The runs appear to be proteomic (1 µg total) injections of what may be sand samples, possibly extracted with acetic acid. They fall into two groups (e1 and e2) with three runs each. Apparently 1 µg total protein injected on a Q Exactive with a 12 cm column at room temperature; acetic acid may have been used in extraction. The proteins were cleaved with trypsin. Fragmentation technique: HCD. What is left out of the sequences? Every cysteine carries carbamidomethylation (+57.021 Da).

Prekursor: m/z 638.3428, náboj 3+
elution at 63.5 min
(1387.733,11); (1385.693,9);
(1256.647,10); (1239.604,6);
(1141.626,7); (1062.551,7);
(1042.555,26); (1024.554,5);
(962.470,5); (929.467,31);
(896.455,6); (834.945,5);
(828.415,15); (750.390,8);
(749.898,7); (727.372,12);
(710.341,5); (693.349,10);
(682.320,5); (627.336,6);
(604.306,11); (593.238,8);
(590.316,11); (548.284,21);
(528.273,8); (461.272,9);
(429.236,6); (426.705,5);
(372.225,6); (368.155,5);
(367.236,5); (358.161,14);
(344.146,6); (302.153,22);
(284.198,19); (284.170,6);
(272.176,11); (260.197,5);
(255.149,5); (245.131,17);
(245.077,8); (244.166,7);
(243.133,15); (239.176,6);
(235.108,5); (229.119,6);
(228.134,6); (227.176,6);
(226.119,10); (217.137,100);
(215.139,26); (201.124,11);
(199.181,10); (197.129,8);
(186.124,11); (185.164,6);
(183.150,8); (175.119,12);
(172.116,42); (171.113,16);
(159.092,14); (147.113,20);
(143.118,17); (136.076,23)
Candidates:
1) MIGLLEDVITTHESNIK (0.99)
Modifications: none; Formula: C83H141N21O28S; Intensity explained: 62%; Backbone bonds with an ion: 14 of 16; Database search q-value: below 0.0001; Observed mass: 1912.007 Da; Order taken from the database: M1-I2, S14-N15
Assigned peaks: 217.137 = a2; 929.467 = y8; 1042.555 = y9; 215.139 = int IT; 302.153 = b3; 147.113 = y1; 284.198 = int IGL; 143.118 = int IG-CO; 245.131 = b2; 171.113 = int IG; 243.133 = int LE; 828.415 = y7; 358.161 = int LED; 727.372 = y6; 590.316 = y5; 693.349 = y12^2; 1256.647 = y11; 199.181 = int LL-CO; 461.272 = y4; 1385.693 = y12; 197.129 = int IT-H2O; 245.077 = int ED; 749.898 = y13^2; 1141.626 = y10; 344.146 = int EDV; 429.236 = int DVIT; 227.176 = int LL; 228.134 = int NI; 368.155 = int THE; 834.945 = y15^2; 710.341 = y6-NH3; 1024.554 = y9-H2O; 260.197 = y2